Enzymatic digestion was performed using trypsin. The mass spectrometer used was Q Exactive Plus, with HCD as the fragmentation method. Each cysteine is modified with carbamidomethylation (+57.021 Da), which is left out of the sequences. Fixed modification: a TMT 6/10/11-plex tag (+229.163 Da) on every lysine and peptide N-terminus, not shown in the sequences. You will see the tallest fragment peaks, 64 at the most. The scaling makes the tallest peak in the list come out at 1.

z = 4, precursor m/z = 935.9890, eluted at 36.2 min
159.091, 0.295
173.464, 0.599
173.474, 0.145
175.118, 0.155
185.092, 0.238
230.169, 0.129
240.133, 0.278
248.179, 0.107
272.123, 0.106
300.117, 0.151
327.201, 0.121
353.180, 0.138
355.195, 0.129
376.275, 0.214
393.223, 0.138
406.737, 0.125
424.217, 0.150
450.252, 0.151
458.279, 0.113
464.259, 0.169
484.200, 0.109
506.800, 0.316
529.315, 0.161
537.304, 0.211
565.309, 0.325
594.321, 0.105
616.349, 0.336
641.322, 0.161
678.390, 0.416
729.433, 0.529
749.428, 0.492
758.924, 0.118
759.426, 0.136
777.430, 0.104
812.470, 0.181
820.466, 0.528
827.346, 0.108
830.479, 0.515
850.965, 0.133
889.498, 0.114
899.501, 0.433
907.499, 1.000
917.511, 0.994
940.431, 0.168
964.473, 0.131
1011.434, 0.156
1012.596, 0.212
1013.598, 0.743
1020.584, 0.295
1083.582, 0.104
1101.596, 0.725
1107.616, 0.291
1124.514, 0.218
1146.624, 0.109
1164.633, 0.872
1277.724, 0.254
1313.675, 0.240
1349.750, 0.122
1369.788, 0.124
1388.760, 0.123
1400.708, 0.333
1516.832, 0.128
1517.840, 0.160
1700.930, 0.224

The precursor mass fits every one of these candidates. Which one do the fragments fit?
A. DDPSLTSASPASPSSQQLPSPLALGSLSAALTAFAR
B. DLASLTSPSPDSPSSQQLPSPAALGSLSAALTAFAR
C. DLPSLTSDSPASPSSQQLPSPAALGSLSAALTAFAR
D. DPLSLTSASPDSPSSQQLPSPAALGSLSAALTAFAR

B; DLASLTSPSPDSPSSQQLPSPAALGSLSAALTAFAR. Matching the b and y ions to the spectrum gives 12 for A, 25 for B, 19 for C and 19 for D.

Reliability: 99%
Explained peaks: 175.118 y1, 185.092 int(SP), 230.169 intact tag, 240.133 int(PAA), 272.123 int(SPS), 300.117 int(SPD), 353.180 int(PSPA), 393.223 y3, 424.217 int(PSPAA), 458.279 b2, 464.259 y4, 484.200 int(PSPDS), 529.315 b3, 537.304 int(PSPAAL), 565.309 y5, 616.349 b4, 641.322 int(PSSQQL), 678.390 y6, 729.433 b5, 749.428 y7, 758.924 y16 2+, 759.426 y16 2+ isotope, 812.470 b6-H2O, 820.466 y8, 830.479 b6, 850.965 y18 2+, 899.501 b7-H2O, 907.499 y9, 917.511 b7, 1020.584 y10, 1083.582 b9-H2O, 1101.596 b9, 1107.616 y11, 1146.624 y12-H2O, 1164.633 y12, 1277.724 y13, 1313.675 b11, 1400.708 b12, 1516.832 y16, 1517.840 y16 isotope, 1700.930 y18